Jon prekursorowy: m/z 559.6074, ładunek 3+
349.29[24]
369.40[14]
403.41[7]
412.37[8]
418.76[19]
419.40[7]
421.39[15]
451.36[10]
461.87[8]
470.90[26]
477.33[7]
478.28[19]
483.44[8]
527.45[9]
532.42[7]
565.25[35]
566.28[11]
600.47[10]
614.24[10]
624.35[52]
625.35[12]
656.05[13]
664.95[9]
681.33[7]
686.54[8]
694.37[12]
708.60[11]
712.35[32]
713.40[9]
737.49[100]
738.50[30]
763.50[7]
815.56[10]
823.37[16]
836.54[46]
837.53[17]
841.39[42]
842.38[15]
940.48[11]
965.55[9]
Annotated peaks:
349.29,y3
478.28,y4
565.25,y5
712.35,y6
841.39,y7
421.39,y7 2+
940.48,y8
470.90,y8 2+
527.45,y9 2+
477.33,b2
624.35,b3
737.49,b4
836.54,b5
965.55,b6
483.44,b6 2+
600.47,b8 2+
664.95,b9 2+
708.60,b10 2+
694.37,y6-H2O
823.37,y7-H2O
412.37,y7-H2O 2+
461.87,y8-H2O 2+
656.05,b9-H2O 2+
566.28,y5 isotope
625.35,b3 isotope
713.40,y6 isotope
738.50,b4 isotope
837.53,b5 isotope
842.38,y7 isotope
Best match: (+304.21)-DGFLVEM(+15.99)SESSR
Est. probability: 0.99
Calculated monoisotopic mass: 1675.8030 Da
Bonds covered: 9 of 11
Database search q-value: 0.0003
Observed mass: 1675.800 Da
Order not shown by the fragments: D1-G2, S11-R12

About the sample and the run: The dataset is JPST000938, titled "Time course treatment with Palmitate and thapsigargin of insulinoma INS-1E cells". The sample under study is from Rattus rattus. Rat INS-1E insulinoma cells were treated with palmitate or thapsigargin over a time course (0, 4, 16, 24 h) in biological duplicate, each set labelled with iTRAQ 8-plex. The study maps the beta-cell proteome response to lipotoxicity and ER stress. Digestion enzyme: trypsin. Instrument = LTQ Orbitrap Velos; fragmentation = CID. Low-resolution MS/MS; allow 0.5 m/z on fragment masses.